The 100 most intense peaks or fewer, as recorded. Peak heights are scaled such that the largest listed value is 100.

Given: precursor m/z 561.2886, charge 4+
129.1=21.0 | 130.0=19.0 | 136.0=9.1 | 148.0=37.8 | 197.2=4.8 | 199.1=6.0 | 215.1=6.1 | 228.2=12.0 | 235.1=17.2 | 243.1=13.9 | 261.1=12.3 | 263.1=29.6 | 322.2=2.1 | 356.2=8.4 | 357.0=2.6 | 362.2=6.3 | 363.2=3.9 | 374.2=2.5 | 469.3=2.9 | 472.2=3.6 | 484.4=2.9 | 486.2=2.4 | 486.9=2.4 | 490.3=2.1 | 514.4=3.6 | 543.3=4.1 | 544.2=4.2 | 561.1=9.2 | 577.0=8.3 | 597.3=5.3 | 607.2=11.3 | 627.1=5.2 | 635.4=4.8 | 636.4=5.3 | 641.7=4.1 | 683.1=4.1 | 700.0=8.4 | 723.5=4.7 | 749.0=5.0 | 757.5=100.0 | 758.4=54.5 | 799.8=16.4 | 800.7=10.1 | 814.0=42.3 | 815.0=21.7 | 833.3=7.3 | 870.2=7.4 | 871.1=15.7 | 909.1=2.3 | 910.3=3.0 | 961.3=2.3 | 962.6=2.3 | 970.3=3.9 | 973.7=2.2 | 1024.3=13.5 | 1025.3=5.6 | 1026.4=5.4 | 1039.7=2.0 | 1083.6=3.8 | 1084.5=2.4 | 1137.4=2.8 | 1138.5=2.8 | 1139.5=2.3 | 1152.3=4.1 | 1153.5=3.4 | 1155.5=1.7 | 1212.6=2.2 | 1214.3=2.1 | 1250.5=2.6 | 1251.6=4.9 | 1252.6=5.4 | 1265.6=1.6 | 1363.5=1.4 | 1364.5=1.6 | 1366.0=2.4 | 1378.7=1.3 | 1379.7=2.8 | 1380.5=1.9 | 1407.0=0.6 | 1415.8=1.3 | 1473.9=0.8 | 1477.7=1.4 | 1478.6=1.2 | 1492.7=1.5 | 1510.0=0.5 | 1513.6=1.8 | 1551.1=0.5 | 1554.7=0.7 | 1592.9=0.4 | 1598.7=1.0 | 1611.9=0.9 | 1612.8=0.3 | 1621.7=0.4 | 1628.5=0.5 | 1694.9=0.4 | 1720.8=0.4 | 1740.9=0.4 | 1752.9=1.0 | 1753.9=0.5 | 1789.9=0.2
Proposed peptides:
#1 VYVKPDMHLEGEDLLLEIE | 99%
Modified residues: none; Molecular formula: C101H160N22O33S; Mass error: +0.6 ppm; Matched intensity: 47%; Source protein: Pyruvate carboxylase (LOC108715122, A0A1L8GCZ4); Residues: 1159-1177; Neutral mass: 2241.125 Da; Order not shown by the fragments: V1-Y2, P5-M7, L15-E17
Assigned peaks:
136.0: immonium Y
148.0: y1
235.1: a2
243.1: y2-H2O
261.1: y2
263.1: b2
362.2: b3
472.2: b4-H2O
490.3: b4
607.2: b10^2+
635.4: b11^2+
700.0: b12^2+
757.5: b13^2+
814.0: b14^2+
833.3: b7
970.3: b8
1083.6: b9
1084.5: b9 isotope
1212.6: b10
1251.6: b11-H2O
1252.6: b11-NH3

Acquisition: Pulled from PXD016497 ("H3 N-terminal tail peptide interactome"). The specimen is from Xenopus laevis. Sample details: material: egg extract; extract: biotinylated H3.3 N-terminal tail peptide pull-down, streptavidin beads. Protease: trypsin. The instrument in this experiment was Orbitrap Fusion; ions were fragmented by HCD. MS2 resolution: low (0.5 m/z tolerance).